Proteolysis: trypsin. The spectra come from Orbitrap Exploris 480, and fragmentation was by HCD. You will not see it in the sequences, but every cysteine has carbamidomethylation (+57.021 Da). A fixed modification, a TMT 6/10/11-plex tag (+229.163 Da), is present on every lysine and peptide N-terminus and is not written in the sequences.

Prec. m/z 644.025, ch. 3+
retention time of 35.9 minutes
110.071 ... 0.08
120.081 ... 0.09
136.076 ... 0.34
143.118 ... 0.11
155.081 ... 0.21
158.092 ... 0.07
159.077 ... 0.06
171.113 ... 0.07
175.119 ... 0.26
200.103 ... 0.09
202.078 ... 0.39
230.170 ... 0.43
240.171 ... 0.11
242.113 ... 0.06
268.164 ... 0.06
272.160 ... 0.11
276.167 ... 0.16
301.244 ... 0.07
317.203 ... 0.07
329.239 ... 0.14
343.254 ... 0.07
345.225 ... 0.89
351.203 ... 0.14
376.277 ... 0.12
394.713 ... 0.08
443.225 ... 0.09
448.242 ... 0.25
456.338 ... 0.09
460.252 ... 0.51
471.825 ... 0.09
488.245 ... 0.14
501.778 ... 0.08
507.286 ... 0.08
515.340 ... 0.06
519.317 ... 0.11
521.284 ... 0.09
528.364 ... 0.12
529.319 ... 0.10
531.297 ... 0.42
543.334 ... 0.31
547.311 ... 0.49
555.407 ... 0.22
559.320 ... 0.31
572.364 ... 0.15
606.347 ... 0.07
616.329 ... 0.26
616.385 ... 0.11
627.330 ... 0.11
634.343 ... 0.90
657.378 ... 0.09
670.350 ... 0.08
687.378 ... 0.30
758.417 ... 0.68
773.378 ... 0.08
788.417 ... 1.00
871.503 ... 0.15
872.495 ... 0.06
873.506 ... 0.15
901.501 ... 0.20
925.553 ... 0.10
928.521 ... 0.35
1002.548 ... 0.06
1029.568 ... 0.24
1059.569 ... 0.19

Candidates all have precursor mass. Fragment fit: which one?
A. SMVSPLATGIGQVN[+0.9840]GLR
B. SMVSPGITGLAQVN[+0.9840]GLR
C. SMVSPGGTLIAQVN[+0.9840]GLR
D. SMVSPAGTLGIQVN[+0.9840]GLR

B. The counts of b and y ions that match are 9 for A, 17 for B, 13 for C and 9 for D.

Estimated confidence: secure, 99%
Labelled peaks: 143.118 internal GI-CO, 155.081 internal PG, 158.092 y1-NH3+, 159.077 internal TG, 171.113 internal GI, 175.119 y1+, 200.103 internal AQ, 230.170 cleaved tag, 242.113 internal SPG, 268.164 internal PGI, 272.160 internal GIT, 317.203 b1+, 345.225 y3+, 443.225 y4-NH3+, 448.242 b2+, 460.252 y4+, 519.317 a3+, 547.311 b3+, 559.320 y5+, 606.347 a4+, 616.329 b4-H2O+, 634.343 b4+, 670.350 y6-NH3+, 687.378 y6+, 758.417 y7+, 788.417 b6+, 871.503 y8+, 873.506 a7+, 901.501 b7+, 928.521 y9+, 1002.548 b8+, 1029.568 y10+, 1059.569 b9+